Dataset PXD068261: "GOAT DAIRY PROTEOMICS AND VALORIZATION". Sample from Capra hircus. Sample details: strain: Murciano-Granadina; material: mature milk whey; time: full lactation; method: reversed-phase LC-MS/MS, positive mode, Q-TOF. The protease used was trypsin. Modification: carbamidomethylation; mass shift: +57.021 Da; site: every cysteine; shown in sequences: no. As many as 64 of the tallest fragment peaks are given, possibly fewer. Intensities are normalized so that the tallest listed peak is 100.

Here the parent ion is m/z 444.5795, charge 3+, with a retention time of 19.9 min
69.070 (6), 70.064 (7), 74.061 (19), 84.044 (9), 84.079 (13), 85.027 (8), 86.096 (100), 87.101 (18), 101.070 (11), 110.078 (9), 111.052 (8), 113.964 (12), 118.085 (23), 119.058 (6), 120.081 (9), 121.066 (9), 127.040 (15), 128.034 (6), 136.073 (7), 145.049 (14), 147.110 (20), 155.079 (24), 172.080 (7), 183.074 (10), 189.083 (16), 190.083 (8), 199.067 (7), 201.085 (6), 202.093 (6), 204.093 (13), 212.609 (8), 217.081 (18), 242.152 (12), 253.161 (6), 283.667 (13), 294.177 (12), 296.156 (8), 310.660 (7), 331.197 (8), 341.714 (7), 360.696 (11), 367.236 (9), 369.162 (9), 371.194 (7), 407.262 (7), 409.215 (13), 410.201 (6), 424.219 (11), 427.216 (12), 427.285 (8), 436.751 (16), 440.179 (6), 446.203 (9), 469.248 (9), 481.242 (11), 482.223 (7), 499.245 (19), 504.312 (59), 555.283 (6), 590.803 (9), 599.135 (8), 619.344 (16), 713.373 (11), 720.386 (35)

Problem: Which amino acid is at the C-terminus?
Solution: It is lysine (K).

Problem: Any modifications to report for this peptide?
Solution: Modifications to report: none.

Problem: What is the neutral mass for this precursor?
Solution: Mass (neutral) 1330.717 Da, computed as (m/z − 1.00728) × 3.

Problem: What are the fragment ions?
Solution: 147.110 y1 | 74.061 y1++ | 294.177 y2 | 407.262 y3 | 504.312 y4 | 619.344 y5 | 720.386 y6 | 360.696 y6++ | 201.085 b2 | 499.245 b5 | 713.373 b7 | 183.074 b2-H2O | 296.156 b3-H2O | 424.219 b4-H2O | 481.242 b5-H2O | 482.223 b5-NH3 | 189.083 internal-TD-CO | 199.067 internal-TD-H2O | 217.081 internal-TD | 427.216 internal-ITDP | 70.064 P immonium | 84.044 E-H2O immonium | 84.079 K-NH3 immonium | 86.096 L/I immonium | 101.070 Q immonium | 120.081 F immonium | 87.101 L/I immonium iso1

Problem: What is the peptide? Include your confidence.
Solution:
  EALQGITDPLFK	99%

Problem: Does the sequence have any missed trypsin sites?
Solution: Missed cleavages: none.

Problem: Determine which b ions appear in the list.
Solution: b2, b5 and b7.